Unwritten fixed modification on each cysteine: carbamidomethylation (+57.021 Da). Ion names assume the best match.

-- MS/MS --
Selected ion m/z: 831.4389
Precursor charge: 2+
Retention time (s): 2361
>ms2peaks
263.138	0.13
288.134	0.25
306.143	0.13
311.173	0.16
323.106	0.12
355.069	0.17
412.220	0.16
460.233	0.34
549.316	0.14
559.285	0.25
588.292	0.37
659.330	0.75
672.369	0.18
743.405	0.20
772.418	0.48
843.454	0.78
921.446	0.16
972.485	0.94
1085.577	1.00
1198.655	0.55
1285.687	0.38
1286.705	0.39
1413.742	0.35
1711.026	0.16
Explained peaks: 288.134 -> b(3)-H2O, 306.143 -> b(3), 460.233 -> y(4), 559.285 -> b(6)-H2O, 588.292 -> y(5), 659.330 -> y(6), 672.369 -> b(7)-H2O, 772.418 -> y(7), 843.454 -> y(8), 972.485 -> y(9), 1085.577 -> y(10), 1198.655 -> y(11), 1285.687 -> y(12), 1413.742 -> y(14)
Possible peptides:
1. FTGASLLEALAQGPMR - 99%
Elemental formula: C73H120N20O22S
Monoisotopic mass: 1660.8607 Da
Precursor mass error: +1.5 ppm
Bond coverage: 11 of 15
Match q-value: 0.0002
Species: Myxococcus xanthus
Observed mass: 1660.863 Da
Termini: one end was not made by the enzyme
Order not fixed by the main ion series: F1-T2, G13-R16

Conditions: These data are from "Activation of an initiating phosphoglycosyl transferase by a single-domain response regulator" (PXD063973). Sample species: Myxococcus xanthus DK 1622. The sample: strain: DK1622 background; material: cells. The proteins were cleaved with trypsin. Spectra were recorded on Orbitrap Exploris 480 using HCD fragmentation.